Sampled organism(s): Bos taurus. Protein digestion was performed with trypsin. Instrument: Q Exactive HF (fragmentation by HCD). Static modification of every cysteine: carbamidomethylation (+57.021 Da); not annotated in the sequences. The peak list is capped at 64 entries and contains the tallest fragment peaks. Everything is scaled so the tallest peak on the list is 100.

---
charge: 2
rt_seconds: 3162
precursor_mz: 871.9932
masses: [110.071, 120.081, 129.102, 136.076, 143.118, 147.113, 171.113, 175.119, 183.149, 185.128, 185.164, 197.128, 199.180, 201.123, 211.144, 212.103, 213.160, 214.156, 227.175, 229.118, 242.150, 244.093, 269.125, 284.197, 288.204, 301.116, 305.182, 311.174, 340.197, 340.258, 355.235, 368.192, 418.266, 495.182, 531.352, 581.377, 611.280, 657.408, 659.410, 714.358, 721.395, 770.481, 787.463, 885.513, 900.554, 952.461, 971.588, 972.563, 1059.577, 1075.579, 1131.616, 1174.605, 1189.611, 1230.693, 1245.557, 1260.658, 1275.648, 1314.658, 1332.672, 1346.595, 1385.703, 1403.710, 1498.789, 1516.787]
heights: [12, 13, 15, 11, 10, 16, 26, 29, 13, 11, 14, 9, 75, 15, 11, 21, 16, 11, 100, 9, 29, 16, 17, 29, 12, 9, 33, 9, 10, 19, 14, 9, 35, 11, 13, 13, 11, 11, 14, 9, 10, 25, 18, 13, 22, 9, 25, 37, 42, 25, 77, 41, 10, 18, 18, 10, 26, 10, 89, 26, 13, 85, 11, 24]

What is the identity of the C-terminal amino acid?
That is arginine (R).

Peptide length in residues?
Residues: 16.

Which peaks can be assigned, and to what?
175.119	y(1)
288.204	y(2)
657.408	y(5)
770.481	y(6)
885.513	y(7)
1059.577	y(9)
1174.605	y(10)
1275.648	y(11)
1332.672	y(12)
1403.710	y(13)
1516.787	y(14)
227.175	b(2)
340.258	b(3)
1314.658	y(12)-H2O
1385.703	y(13)-H2O
1498.789	y(14)-H2O
199.180	a(2)
185.128	int IA
201.123	int DL-CO
214.156	int LQ-CO
229.118	int DL
242.150	int LQ
355.235	int QIL

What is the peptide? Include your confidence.
1. LLIAGTDSSDLQQILR (prob. 0.90)
Probable co-eluting peptide: AVLITGCDSGFGFSLAK, 2+, precursor 871.94. Ions: y(1) 147.113, b(2) 171.113, b(3) 284.197, y(4) 418.266, y(12) 1245.557, y(13) 1346.595